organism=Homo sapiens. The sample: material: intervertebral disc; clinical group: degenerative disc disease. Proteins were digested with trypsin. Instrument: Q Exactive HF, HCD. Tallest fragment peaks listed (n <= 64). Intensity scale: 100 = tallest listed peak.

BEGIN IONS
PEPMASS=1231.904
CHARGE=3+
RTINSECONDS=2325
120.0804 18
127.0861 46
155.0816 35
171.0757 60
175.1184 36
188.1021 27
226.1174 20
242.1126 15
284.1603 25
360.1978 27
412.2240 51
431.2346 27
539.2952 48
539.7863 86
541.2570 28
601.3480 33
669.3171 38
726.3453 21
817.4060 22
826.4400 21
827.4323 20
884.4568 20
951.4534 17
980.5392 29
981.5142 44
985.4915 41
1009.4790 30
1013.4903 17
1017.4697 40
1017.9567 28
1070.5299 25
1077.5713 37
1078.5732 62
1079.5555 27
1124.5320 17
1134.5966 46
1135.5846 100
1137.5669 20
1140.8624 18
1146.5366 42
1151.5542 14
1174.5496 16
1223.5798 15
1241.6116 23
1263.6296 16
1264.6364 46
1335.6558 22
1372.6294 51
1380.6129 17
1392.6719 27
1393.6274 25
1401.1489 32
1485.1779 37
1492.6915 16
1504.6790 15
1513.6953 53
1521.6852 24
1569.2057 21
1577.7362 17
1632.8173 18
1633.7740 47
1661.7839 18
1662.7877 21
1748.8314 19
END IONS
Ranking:
  AGEP[Oxidation]GLQGPAGPP[Oxidation]GEKGEP[Oxidation]GDDGPSGAEGPPGPQGLAGQR (0.35)
Precursor neutral mass: 3692.690 Da
Fragment annotation: 175.1184: y1; 226.1174: int GPA; 242.1126: int GPS; 284.1603: int P[Oxidation]GL; 360.1978: y3; 431.2346: y4; 539.2952: y11^2+; 541.2570: b6; 601.3480: y6; 669.3171: b7; 726.3453: b8; 826.4400: y8; 951.4534: b11; 980.5392: y10; 1077.5713: y11; 1134.5966: y12; 1263.6296: y13; 1504.6790: y33-NH3^2+; 1632.8173: y18; 1633.7740: y35^2+; 1661.7839: b18; 1662.7877: b18 iso1